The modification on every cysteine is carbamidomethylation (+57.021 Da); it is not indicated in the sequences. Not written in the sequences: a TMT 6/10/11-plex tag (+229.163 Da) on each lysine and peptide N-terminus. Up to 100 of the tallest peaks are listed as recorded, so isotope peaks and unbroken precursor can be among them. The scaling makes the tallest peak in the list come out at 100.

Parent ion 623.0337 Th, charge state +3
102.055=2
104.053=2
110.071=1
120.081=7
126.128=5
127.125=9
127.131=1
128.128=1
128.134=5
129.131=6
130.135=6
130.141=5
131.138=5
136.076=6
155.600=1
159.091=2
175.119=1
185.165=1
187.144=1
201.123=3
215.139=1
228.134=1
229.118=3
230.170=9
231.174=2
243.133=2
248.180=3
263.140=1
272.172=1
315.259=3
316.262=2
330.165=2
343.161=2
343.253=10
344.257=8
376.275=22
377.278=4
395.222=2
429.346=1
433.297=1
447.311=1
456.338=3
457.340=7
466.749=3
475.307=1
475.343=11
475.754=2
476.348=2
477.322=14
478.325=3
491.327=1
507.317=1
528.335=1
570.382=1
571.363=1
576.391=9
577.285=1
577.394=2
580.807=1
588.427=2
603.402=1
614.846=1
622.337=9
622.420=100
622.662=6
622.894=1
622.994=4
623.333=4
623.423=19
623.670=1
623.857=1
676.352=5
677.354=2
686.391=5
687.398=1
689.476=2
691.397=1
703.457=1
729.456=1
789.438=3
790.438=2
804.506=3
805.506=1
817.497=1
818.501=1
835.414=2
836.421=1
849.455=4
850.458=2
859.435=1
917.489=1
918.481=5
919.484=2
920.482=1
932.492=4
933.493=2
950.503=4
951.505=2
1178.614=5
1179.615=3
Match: IIDDYTIDIVTK 99%
Backbone bonds with an ion: 11 of 11; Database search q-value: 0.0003; From protein: ABC transporter substrate-binding protein (DQK91_19555, A0A6P1ZEQ2); Taxon: Oceanidesulfovibrio marinus; Precursor neutral mass: 1866.079 Da
Labelled peaks:
ion	m/z
reporter	126.13
reporter	127.13
reporter	127.13
reporter	128.13
reporter	128.13
reporter	129.13
reporter	130.14
reporter	130.14
reporter	131.14
imm(Y)	136.08
int(TI-CO)	187.14
int(VT)	201.12
int(TI)	215.14
int(ID)	229.12
tag ion	230.17
tag ion iso1	231.17
a1	315.26
int(TID)	330.17
b1	343.25
y1	376.28
y1 iso1	377.28
b2	456.34
y2	477.32
y2 iso1	478.33
b3	571.36
y3	576.39
y3 iso1	577.39
b4	686.39
b4 iso1	687.40
y4	689.48
y5	804.51
y5 iso1	805.51
b5	849.46
b5 iso1	850.46
b6-H2O	932.49
b6-H2O iso1	933.49
b6	950.50
b6 iso1	951.51
b8	1178.61
b8 iso1	1179.62

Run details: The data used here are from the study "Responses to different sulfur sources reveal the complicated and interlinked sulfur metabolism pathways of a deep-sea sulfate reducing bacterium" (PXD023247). Derived from Oceanidesulfovibrio marinus. Sample conditions: run type: fraction series; strain: CS1; material: cells. Proteins were cut into peptides with trypsin. Acquired on Q Exactive Plus with HCD.